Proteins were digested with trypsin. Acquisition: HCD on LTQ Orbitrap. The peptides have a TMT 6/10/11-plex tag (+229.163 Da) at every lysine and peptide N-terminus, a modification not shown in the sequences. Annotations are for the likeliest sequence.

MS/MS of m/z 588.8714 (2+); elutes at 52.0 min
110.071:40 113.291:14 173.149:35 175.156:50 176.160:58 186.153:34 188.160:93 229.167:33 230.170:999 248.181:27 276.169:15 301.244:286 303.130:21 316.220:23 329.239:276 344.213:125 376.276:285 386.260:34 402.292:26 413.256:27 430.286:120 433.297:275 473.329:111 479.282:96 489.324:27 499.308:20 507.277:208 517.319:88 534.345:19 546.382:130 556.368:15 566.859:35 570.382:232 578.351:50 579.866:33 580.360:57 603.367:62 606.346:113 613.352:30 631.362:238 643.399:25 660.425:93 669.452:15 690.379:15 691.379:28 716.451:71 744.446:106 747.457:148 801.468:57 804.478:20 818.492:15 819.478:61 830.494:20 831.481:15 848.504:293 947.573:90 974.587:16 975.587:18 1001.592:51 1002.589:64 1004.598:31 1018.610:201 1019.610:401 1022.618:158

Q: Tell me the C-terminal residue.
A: K, lysine.

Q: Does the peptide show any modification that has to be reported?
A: No, nothing to report.

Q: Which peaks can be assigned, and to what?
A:
y1+	376.276
y2+	433.297
y3+	546.382
y4+	660.425
y5+	747.457
y6+	848.504
b1+	329.239
b2+	430.286
b3+	517.319
b4+	631.362
b5+	744.446
b6+	801.468
y4-NH3+	643.399
y6-H2O+	830.494
y6-NH3+	831.481
b3-H2O+	499.308
b4-H2O+	613.352
a1+	301.244
a2+	402.292
a3+	489.324
a4+	603.367
a5+	716.451
prec-H2O++	579.866
prec-NH3++	580.360
int TSN	303.130
intact tag	230.170

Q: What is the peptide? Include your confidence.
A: VTSNLGK, 99%